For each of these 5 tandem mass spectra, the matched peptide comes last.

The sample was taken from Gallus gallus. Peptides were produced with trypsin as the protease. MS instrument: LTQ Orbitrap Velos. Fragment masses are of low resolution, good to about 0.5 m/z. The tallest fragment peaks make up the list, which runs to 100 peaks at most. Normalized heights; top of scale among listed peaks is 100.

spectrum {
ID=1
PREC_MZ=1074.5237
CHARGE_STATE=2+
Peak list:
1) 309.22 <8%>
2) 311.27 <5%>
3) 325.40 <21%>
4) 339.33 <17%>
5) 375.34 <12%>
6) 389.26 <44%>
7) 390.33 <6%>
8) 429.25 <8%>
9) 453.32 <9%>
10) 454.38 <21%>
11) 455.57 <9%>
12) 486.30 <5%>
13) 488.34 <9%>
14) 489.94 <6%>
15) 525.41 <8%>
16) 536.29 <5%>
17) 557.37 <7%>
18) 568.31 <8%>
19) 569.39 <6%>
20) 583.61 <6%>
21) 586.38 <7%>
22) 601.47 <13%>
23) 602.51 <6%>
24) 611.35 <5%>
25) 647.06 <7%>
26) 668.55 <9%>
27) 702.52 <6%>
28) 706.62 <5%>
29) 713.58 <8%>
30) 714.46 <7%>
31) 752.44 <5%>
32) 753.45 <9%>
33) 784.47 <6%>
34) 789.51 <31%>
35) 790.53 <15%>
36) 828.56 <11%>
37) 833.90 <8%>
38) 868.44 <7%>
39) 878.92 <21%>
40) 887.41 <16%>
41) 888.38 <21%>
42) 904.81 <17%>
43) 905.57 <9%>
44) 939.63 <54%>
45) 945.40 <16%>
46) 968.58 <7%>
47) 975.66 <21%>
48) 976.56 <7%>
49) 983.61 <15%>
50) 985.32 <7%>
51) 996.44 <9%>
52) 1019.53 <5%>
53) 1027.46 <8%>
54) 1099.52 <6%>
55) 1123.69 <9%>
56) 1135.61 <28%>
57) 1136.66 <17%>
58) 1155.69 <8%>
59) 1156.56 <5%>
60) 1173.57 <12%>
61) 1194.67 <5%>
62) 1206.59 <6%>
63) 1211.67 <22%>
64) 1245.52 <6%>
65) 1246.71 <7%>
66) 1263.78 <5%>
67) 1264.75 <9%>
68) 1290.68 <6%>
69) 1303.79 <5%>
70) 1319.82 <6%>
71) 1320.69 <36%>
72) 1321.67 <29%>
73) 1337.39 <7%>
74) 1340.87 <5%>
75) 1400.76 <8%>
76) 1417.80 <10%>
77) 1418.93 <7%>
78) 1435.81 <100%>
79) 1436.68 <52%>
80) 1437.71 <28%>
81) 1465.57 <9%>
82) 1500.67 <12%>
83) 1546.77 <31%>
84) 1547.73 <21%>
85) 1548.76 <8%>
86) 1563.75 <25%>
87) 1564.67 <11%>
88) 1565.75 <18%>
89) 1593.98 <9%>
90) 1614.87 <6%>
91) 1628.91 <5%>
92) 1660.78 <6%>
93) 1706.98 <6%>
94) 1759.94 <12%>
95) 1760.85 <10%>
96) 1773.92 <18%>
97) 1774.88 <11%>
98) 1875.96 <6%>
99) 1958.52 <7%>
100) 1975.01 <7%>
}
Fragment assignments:
| m/z | ion |
|---|---|
| 389.26 | y3 |
| 488.34 | y4 |
| 601.47 | y5 |
| 702.52 | y6 |
| 789.51 | y7 |
| 975.66 | y9 |
| 1135.61 | y10 |
| 1263.78 | y11 |
| 1320.69 | y12 |
| 1435.81 | y13 |
| 1563.75 | y14 |
| 1773.92 | y16 |
| 375.34 | b3 |
| 713.58 | b6 |
| 828.56 | b7 |
| 1173.57 | b10 |
| 1660.78 | b15 |
| 1759.94 | b16 |
| 1246.71 | y11-NH3 |
| 1303.79 | y12-NH3 |
| 1417.80 | y13-H2O |
| 1546.77 | y14-NH3 |
| 454.38 | b4-H2O |
| 868.44 | b8-NH3 |
| 996.44 | b9-NH3 |
| 1155.69 | b10-H2O |
| 557.37 | a5 |
| 887.41 | y16^2 or y8-NH3 |
| 390.33 | y3 13C |
| 455.57 | b4-H2O 13C |
| 602.51 | y5 13C |
| 790.53 | y7 13C |
| 976.56 | y9 13C |
| 1136.66 | y10 13C |
| 1321.67 | y12 13C |
| 1418.93 | y13-H2O 13C |
| 1436.68 | y13 13C |
| 1564.67 | y14 13C |
| 1760.85 | b16 13C |
| 1774.88 | y16 13C |
Matches:
1. FINPIQN[Deamidated]GQC[Carbamidomethyl]ADSTLVDVR, 0.95

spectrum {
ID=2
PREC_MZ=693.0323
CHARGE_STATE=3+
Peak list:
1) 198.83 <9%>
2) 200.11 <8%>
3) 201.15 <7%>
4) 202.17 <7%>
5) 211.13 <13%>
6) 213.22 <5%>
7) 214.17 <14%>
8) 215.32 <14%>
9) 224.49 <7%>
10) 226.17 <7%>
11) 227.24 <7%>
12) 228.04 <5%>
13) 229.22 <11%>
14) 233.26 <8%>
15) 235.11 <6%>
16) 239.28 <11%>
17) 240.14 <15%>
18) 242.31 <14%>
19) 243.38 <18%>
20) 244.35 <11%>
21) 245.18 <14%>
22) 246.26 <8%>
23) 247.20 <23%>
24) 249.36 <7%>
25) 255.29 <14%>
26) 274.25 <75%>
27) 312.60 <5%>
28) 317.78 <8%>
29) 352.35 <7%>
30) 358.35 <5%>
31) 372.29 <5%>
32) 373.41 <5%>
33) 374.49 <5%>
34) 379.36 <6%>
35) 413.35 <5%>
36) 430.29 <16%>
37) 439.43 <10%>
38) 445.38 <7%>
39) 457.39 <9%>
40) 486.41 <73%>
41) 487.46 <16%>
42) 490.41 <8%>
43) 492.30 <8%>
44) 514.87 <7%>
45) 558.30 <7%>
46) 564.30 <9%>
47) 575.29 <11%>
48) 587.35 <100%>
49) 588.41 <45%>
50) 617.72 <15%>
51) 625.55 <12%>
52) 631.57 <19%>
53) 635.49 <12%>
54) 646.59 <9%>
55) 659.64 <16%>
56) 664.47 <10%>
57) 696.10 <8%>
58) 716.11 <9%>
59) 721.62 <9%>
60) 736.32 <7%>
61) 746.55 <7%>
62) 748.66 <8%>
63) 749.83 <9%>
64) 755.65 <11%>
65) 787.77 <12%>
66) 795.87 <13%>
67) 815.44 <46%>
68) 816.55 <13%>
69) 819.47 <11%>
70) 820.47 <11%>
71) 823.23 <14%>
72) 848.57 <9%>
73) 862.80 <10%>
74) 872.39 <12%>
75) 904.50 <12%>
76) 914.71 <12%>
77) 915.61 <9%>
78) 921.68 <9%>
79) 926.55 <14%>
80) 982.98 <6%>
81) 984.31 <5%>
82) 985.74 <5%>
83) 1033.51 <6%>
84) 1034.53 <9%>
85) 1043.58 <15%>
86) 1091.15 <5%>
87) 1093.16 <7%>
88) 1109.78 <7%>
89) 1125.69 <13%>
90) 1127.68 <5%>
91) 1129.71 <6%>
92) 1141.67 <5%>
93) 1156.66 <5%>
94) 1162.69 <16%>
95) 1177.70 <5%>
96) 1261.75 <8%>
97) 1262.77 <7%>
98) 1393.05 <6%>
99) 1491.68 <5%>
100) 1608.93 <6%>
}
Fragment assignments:
| m/z | ion |
|---|---|
| 274.25 | y2 |
| 486.41 | y4 |
| 587.35 | y5 |
| 815.44 | y7 |
| 1043.58 | y9 |
| 1156.66 | y10 |
| 492.30 | b4 |
| 1033.51 | b8 |
| 1162.69 | b9 |
| 1261.75 | b10 |
| 631.57 | b10^2 |
| 696.10 | b11^2 |
| 795.87 | b13^2 |
| 372.29 | y3-NH3 |
| 487.46 | y4 13C |
| 588.41 | y5 13C |
| 816.55 | y7 13C |
| 1262.77 | b10 13C |
Matches:
1. YNTLKNWLEVEVTPDVR with an M+1 precursor, 0.99

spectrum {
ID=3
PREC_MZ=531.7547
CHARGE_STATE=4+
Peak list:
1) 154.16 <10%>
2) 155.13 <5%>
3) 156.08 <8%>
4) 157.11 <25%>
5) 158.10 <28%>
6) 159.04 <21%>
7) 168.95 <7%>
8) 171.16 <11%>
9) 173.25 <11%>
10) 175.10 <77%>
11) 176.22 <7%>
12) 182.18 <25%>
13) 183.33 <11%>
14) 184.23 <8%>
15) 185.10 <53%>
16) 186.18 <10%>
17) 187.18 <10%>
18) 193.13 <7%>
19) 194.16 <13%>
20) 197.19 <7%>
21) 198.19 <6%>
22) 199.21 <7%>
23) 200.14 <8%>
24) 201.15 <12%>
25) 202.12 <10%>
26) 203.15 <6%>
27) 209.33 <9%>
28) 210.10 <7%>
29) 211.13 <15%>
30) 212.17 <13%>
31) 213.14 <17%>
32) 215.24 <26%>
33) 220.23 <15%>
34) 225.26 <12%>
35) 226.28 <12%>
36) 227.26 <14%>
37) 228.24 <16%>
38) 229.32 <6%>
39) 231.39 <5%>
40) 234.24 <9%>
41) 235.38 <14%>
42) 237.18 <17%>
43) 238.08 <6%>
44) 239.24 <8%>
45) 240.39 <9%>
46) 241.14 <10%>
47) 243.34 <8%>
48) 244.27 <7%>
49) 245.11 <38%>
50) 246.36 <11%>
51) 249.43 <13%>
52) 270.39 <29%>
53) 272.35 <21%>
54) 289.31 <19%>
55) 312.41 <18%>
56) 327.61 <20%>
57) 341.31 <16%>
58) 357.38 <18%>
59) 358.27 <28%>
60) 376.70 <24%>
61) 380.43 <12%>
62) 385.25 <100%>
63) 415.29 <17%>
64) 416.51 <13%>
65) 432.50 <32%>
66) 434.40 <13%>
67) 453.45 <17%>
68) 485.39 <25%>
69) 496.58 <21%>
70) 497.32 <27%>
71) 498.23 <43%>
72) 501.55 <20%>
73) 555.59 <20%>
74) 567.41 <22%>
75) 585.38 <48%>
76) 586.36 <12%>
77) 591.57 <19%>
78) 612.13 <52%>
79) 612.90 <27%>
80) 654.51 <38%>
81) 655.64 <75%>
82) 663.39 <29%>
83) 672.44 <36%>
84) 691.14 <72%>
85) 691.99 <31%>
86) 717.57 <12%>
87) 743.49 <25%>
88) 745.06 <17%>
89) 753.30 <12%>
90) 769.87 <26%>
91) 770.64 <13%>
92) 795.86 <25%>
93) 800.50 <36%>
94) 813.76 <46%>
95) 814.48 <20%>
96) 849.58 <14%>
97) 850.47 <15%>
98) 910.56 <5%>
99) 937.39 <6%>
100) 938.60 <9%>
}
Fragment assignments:
| m/z | ion |
|---|---|
| 175.10 | y1 |
| 289.31 | y3 |
| 663.39 | y6 |
| 800.50 | y7 |
| 937.39 | y8 |
| 612.13 | y10^2 |
| 655.64 | y11^2 |
| 691.14 | y12^2 |
| 769.87 | y14^2 |
| 813.76 | y15^2 |
| 385.25 | b3 |
| 193.13 | b3^2 |
| 498.23 | b4 |
| 585.38 | b5 |
| 672.44 | b6 |
| 743.49 | b7 |
| 814.48 | b8 |
| 567.41 | b5-H2O |
| 243.34 | a2 |
| 586.36 | b5 13C |
Matches:
1. RNNLSSAASWVHHENMGGR with an M+1 precursor, 0.99

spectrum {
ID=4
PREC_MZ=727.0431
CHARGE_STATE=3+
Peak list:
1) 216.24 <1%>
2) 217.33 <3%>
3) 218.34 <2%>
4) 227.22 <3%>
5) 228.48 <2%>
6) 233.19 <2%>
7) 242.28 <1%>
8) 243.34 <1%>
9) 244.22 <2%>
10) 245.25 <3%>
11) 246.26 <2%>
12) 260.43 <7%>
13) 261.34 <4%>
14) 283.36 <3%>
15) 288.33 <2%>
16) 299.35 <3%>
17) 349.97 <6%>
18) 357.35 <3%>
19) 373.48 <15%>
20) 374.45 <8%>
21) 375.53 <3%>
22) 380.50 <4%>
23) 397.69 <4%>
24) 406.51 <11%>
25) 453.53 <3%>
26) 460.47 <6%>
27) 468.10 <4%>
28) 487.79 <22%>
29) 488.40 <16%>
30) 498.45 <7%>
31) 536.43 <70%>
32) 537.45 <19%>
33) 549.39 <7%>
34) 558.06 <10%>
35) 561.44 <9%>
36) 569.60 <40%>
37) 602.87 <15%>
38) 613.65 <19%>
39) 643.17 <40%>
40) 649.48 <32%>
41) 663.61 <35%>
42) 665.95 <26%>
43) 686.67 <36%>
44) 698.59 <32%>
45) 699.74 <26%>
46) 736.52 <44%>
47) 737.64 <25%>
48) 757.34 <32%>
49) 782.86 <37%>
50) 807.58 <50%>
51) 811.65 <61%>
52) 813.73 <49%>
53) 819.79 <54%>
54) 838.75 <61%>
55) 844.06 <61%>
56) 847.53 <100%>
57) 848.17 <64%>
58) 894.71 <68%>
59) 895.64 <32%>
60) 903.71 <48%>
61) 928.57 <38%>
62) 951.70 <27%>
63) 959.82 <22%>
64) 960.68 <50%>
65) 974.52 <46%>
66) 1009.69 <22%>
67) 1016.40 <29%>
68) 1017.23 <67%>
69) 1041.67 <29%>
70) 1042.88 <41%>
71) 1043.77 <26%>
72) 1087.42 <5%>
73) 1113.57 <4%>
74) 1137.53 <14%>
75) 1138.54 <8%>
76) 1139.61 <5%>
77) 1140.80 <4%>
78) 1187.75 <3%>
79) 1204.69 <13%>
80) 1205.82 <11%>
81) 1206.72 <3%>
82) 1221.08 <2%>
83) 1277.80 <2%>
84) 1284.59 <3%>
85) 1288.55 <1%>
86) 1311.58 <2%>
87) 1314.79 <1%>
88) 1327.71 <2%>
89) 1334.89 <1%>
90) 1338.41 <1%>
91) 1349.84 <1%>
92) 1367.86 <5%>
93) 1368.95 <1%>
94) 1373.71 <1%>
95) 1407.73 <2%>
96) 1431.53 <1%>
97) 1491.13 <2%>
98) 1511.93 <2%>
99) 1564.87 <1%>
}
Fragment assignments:
| m/z | ion |
|---|---|
| 373.48 | y3 |
| 536.43 | y4 |
| 649.48 | y5 |
| 736.52 | y6 |
| 807.58 | y7 |
| 894.71 | y8 |
| 1041.67 | y9 |
| 1204.69 | y10 |
| 602.87 | y10^2 |
| 1367.86 | y11 |
| 349.97 | b7^2 |
| 406.51 | b8^2 |
| 974.52 | b9 |
| 487.79 | b9^2 |
| 1137.53 | b10 |
| 569.60 | b10^2 |
| 1284.59 | b11 |
| 643.17 | b11^2 |
| 686.67 | b12^2 |
| 903.71 | b16^2 |
| 959.82 | b17^2 |
| 1016.40 | b18^2 |
| 1187.75 | y10-NH3 |
| 537.45 | y4 13C |
| 737.64 | y6 13C |
| 895.64 | y8 13C |
| 1138.54 | b10 13C |
| 1205.82 | y10 13C |
| 1368.95 | y11 13C |
Matches:
1. HTDSSVALYYFSASLYLLK with an M+1 precursor, 0.99

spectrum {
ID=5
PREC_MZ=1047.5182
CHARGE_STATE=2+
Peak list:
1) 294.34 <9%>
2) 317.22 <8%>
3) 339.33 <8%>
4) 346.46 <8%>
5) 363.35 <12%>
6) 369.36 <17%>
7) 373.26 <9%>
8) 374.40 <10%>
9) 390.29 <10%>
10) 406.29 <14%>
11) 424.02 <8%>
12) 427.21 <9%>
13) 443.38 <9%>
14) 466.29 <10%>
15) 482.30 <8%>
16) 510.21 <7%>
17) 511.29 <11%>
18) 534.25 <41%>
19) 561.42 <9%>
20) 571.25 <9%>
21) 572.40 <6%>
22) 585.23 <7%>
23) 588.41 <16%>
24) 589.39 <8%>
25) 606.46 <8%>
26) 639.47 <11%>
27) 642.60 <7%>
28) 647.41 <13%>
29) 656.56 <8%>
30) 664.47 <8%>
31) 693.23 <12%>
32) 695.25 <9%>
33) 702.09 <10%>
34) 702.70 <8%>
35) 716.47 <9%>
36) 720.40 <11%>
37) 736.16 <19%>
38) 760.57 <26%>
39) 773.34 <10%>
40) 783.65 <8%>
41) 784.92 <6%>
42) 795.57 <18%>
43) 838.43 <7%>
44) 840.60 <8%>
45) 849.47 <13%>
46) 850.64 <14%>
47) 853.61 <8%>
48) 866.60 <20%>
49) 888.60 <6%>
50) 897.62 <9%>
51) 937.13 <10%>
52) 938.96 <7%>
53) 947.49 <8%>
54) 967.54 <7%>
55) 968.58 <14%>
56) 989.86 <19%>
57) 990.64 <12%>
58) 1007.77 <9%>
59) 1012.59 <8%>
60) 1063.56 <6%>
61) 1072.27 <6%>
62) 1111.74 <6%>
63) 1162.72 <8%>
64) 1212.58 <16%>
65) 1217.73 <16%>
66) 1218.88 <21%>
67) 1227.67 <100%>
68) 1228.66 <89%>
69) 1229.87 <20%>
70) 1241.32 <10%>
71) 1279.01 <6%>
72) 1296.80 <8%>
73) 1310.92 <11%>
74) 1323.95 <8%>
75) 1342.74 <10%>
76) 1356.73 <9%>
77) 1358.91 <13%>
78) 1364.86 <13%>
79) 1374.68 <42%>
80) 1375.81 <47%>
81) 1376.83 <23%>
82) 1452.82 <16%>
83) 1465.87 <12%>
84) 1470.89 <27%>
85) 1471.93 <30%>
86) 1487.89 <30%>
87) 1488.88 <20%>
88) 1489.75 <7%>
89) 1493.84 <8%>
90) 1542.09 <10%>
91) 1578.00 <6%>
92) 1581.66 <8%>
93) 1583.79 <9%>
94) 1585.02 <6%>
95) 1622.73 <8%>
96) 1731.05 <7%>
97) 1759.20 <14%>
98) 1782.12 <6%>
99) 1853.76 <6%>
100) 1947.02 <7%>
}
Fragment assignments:
| m/z | ion |
|---|---|
| 363.35 | y3 |
| 510.21 | y4 |
| 795.57 | y7 |
| 967.54 | y9 |
| 1227.67 | y11 |
| 1374.68 | y12 |
| 1487.89 | y13 |
| 443.38 | b4 |
| 606.46 | b5 |
| 866.60 | b7 |
| 1470.89 | b13 |
| 1583.79 | b14 |
| 1731.05 | b15 |
| 1947.02 | b17 |
| 346.46 | y3-NH3 |
| 1356.73 | y12-H2O |
| 588.41 | b5-H2O |
| 702.70 | b6-NH3 |
| 849.47 | b7-NH3 |
| 1452.82 | b13-H2O |
| 838.43 | a7 |
| 1228.66 | y11 13C |
| 1471.93 | b13 13C |
| 1488.88 | y13 13C |
Matches:
1. SLQNYIM[Oxidation]PYATTAIFSEK with an M+1 precursor, 0.99